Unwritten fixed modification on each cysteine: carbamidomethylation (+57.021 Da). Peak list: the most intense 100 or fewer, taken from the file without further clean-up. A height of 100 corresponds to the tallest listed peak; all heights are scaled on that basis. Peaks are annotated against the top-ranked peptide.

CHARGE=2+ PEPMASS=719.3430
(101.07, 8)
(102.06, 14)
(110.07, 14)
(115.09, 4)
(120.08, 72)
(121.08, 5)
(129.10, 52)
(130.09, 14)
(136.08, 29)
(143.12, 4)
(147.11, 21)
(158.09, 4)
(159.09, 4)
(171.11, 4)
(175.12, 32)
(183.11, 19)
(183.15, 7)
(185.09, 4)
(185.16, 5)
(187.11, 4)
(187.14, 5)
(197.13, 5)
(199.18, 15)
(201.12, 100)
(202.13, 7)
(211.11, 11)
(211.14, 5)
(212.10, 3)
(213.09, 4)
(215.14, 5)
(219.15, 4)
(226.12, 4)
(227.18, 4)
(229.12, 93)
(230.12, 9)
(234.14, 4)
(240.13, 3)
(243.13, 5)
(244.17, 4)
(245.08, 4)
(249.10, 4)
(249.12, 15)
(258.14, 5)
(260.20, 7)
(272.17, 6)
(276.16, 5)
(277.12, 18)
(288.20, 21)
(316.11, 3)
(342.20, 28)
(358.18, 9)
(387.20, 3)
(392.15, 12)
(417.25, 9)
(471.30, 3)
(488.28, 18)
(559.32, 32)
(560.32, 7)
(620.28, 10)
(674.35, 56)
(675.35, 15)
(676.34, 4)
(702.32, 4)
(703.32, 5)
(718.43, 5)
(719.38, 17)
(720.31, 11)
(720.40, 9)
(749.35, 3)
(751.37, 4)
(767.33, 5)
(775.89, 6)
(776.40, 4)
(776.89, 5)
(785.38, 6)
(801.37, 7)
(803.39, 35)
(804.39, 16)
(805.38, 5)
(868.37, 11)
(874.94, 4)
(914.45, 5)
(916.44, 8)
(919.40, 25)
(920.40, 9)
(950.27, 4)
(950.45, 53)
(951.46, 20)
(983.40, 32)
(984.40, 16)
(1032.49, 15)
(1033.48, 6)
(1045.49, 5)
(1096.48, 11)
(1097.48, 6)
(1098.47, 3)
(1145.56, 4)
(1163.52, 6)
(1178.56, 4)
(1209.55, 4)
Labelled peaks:
- imm(Q), 101.07
- imm(E), 102.06
- y1-H2O+, 129.10
- y1-NH3+, 130.09
- y1+, 147.11
- a2+, 201.12
- a2+ iso1, 202.13
- b2-H2O+, 211.11
- b2+, 229.12
- b2+ iso1, 230.12
- y2-H2O+, 258.14
- y2+, 276.16
- b3+, 342.20
- y5+, 620.28
- y6+, 767.33
- b7-NH3+, 801.37
- y7+, 868.37
- y8-CH4SO+, 919.40
- y8-CH4SO+ iso1, 920.40
- y8+, 983.40
- y8+ iso1, 984.40
- y9-CH4SO+, 1032.49
- b9+, 1033.48
- y9+, 1096.48
- y9+ iso1, 1097.48
- y9+ iso2, 1098.47
- y10+, 1209.55
Candidates:
1. DLLLN(deam)TM(ox)SQEEK	99%
Modifications: deamidation on N5 and oxidation on M7; Formula: C59H100N14O25S; Calculated monoisotopic mass: 1436.6705 Da; Precursor error: +0.7 ppm; Cleavages seen: 9 of 11; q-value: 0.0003; Species: Homo sapiens; Observed mass: 1436.671 Da

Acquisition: The sample originates from Homo sapiens. Sample details: strain: VCaP; material: prostate cancer cell line. The digestion used trypsin. The measurements used Q Exactive Plus as the mass spectrometer and HCD for fragmentation.